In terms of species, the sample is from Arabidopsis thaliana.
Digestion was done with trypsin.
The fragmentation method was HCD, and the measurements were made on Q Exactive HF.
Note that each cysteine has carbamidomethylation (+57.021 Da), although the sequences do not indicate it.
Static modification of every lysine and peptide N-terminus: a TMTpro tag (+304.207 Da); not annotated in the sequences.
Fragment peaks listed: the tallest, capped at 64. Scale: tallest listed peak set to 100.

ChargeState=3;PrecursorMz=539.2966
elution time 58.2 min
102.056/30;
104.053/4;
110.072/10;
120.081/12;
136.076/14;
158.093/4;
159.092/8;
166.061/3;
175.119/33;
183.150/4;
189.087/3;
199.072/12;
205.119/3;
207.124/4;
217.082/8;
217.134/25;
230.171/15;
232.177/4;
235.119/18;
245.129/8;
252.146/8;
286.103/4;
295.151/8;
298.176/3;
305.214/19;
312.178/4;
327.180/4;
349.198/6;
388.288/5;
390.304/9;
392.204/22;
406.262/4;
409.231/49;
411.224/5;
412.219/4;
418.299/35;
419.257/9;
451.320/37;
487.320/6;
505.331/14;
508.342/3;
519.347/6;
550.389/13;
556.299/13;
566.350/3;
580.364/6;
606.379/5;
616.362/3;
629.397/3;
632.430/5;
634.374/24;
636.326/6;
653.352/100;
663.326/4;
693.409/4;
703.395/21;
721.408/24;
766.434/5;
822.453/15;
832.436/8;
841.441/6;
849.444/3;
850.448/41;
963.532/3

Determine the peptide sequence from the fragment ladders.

Neutral precursor mass: 1614.868 Da, from m/z 539.2966 at charge 3+.

For the y series, read from the C-terminus and start from water plus a proton (19.018):
y1 175.119: +156.101 = R
y2 312.178: +137.059 = H
y3 409.231: +97.053 = P
y4 556.299: +147.068 = F
y5 653.352: +97.053 = P
y6 766.434: +113.082 = L/I
From the final y ion to the full peptide (MH+): 849.44 = a stretch of undetermined residues

Here is the b series, read from the N-terminus and starting from a proton (1.007):
b1 418.299: +417.292 = L/I with the terminal +304.21
b2 505.331: +87.032 = S
b3 634.374: +129.043 = E
b4 721.408: +87.034 = S
b5 850.448: +129.040 = E
b6 963.532: +113.084 = L/I

The spectrum matches ISESEIPFPHR, whose calculated mass is 1614.869 Da. Note that the steps do not separate L from I.

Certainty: confident
Interpreted peaks:
102.056  imm(E)
110.072  imm(H)
120.081  imm(F)
158.093  y1-NH3
175.119  y1
189.087  int(SE-CO)
199.072  int(SE-H2O)
205.119  y3²⁺
207.124  int(PH-CO)
217.082  int(SE)
217.134  int(PF-CO)
235.119  int(PH)
245.129  int(PF)
295.151  y2-NH3
305.214  tag ion
312.178  y2
327.180  y5²⁺
390.304  a1
392.204  y3-NH3
409.231  y3
418.299  b1
487.320  b2-H2O
505.331  b2
556.299  y4
606.379  a3
616.362  b3-H2O
634.374  b3
636.326  y5-NH3
653.352  y5
693.409  a4
703.395  b4-H2O
721.408  b4
766.434  y6
822.453  a5
832.436  b5-H2O
850.448  b5
963.532  b6